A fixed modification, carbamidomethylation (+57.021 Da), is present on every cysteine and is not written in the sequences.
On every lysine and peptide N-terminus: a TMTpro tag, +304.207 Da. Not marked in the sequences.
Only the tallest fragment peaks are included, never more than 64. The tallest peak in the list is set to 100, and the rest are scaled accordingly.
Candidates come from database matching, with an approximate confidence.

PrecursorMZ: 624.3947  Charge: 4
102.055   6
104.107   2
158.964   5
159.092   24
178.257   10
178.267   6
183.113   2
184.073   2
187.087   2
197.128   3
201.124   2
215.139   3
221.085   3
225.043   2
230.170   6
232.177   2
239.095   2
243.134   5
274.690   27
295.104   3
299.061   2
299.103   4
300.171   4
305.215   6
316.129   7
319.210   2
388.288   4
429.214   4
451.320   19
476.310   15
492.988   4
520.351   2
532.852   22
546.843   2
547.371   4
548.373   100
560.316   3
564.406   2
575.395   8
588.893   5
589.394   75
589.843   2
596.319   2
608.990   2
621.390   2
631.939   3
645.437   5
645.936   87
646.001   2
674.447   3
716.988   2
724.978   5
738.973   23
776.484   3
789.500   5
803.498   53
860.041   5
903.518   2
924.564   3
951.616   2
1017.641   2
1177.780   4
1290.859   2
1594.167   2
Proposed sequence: KVDLIIWEIEVPK, probability 99%
Modified residues: only the fixed ones
Molecular formula: C100[13C]21H199N19[15N]6O29
Share of listed intensity explained: 80%
Cleavages seen: 10 of 12
Source protein: A-kinase anchor protein 1, mitochondrial (Akap1, O08715)
Protein's organism: Mus musculus
Matched peaks: 548.373 y2, 645.936 b6^2+, 589.394 b5^2+, 803.498 b8^2+, 274.690 y2^2+, 159.092 imm(W), 738.973 b7^2+, 532.852 b4^2+, 451.320 y1, 476.310 b3^2+, 316.129 int(WE), 305.215 whole tag, 102.055 imm(E), 243.134 int(EI), 860.041 b9^2+, 429.214 int(IWE), 300.171 int(IW), 1177.780 b5, 924.564 b10^2+, 215.139 int(EI-28), 197.128 int(VP), 776.484 y4, 1290.859 b6, 951.616 b3

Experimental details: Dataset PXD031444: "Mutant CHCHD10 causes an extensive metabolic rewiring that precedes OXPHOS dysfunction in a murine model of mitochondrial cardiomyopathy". Biological source: Mus musculus. Sample details: material: heart. Digested with trypsin. Acquisition: HCD on Orbitrap Fusion Lumos.